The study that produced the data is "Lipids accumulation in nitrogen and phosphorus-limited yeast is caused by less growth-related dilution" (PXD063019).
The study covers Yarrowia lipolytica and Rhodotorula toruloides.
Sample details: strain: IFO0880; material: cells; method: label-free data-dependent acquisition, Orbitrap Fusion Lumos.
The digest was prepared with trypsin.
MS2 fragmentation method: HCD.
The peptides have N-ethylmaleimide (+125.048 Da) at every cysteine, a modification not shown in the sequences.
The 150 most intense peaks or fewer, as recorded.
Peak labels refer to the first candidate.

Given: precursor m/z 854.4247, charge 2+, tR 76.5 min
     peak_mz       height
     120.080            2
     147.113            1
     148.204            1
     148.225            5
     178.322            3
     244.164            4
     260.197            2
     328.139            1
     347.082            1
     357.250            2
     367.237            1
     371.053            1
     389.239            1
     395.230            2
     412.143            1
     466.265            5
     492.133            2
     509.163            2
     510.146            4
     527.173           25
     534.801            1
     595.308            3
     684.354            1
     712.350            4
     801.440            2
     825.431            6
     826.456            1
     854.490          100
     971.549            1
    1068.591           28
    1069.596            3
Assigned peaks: 147.113 -> y(1) +K | 244.164 -> y(2) +P | 357.250 -> y(3) +L | 801.440 -> y(7) | 971.549 -> y(9) +GL | 1068.591 -> y(10) +P | 534.801 -> y(10)^2 | 412.143 -> b(4) | 527.173 -> b(5) +D | 509.163 -> b(5)-H2O | 510.146 -> b(5)-NH3 | 1069.596 -> y(10) M+1
Leading candidate: [Gln->pyro-Glu]-QGENDIPGLTDEVLPK, probability 0.99
Mods: cyclisation to pyroglutamate on the N-terminus
Theoretical neutral mass: 1706.8363 Da
Mass error: -0.8 ppm
Intensity explained: 34%
Backbone bonds with an ion: 8 of 15
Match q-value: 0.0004